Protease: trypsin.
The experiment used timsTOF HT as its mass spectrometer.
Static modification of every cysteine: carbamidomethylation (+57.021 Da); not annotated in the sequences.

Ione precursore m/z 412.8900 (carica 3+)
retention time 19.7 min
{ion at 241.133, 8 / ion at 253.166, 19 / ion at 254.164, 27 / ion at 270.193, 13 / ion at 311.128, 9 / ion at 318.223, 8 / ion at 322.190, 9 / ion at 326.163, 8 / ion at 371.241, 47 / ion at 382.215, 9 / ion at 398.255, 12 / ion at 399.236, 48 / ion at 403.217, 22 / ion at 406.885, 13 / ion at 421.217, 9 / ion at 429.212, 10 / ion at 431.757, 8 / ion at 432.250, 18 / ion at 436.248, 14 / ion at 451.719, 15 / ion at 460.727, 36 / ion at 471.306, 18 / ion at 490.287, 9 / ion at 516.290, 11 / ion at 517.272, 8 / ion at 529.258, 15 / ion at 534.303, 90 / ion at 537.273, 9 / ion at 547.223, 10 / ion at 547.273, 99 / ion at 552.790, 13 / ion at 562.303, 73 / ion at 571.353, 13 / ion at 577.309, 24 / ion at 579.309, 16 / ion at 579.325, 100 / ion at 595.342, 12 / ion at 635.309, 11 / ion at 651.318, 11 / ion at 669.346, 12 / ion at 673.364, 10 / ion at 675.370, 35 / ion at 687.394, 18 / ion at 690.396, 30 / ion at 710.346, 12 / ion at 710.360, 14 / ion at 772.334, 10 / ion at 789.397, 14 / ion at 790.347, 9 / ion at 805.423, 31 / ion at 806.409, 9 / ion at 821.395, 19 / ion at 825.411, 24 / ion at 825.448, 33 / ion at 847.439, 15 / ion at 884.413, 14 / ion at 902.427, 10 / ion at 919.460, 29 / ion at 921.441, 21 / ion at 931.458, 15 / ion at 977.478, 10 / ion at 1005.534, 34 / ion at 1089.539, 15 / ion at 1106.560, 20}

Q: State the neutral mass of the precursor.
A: The value is 1235.648 Da, the product of (m/z − 1.00728) and 3.

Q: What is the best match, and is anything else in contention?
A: {"LREYKDDLGK": 0.99}

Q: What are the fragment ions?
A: [(432.250, "y4"), (547.273, "y5"), (675.370, "y6"), (270.193, "b2"), (399.236, "b3"), (562.303, "b4"), (690.396, "b5"), (805.423, "b6"), (403.217, "b6^2"), (460.727, "b7^2"), (517.272, "b8^2"), (529.258, "y5-H2O"), (1106.560, "y9-NH3"), (253.166, "b2-NH3"), (673.364, "b5-NH3"), (451.719, "b7-H2O^2"), (537.273, "b9-NH3^2"), (371.241, "a3"), (534.303, "a4"), (406.885, "precursor-H2O^3"), (577.309, "internal-REYK")]

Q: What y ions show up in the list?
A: y4, y5 and y6.

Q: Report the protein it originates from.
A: aldehyde dehydrogenase (NAD(+)) (D1631_10625, A0A3M7TFJ5), residues 94 to 103 (other genes whose proteins hold it: 1).

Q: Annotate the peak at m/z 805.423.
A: At m/z 805.423: b6, corresponding to the first 6 residues (LREYKD), charge 1+.